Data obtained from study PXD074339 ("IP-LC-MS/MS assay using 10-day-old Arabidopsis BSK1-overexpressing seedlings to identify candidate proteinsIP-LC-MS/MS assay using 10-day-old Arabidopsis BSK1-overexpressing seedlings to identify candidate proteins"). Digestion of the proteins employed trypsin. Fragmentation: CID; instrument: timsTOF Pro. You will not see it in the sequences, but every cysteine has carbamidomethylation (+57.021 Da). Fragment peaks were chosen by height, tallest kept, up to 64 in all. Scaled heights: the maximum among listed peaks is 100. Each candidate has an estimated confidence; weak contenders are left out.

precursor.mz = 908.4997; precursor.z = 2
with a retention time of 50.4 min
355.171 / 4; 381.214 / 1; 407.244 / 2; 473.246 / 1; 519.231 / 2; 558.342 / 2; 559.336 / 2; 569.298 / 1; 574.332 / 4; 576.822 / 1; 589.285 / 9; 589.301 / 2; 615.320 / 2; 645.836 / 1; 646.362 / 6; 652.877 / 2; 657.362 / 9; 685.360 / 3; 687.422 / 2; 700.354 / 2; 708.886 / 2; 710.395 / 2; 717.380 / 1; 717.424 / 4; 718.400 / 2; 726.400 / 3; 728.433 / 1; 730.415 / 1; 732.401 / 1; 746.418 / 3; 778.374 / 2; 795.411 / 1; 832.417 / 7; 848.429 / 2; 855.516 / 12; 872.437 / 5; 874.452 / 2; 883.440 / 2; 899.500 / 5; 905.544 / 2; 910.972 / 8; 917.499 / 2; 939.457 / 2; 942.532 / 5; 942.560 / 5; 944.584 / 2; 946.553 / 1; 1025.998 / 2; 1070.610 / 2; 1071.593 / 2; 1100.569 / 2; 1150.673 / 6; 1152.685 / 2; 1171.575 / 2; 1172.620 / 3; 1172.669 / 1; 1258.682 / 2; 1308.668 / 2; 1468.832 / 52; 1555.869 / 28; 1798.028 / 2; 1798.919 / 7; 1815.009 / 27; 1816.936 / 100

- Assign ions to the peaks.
  y5 (574.33); y6 +L (687.42); y8 +PA (855.52); y9 +S (942.53); y10 +Q (1070.61); y12 +ST (1258.68); y14 +PL (1468.83); y15 +S (1555.87); b5 (558.34); b7 +ST (746.42); y14-NH3++ (726.40); precursor-H2O++ (899.50)

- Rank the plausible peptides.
  1. FLSPLSTQSPALNVVSR (0.99)

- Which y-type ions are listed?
  y5, y6, y8, y9, y10, y12, y14 and y15.

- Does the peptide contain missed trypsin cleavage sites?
  No, none.

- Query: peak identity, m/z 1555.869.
  m/z 1555.869 is due to y15, that is, the last 15 residues (SPLSTQSPALNVVSR), charge 1+.

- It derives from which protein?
  AT3g56990/F24I3_70 (EDA7, Q9M1J9), residues 174 to 190 (shared; other genes: 1).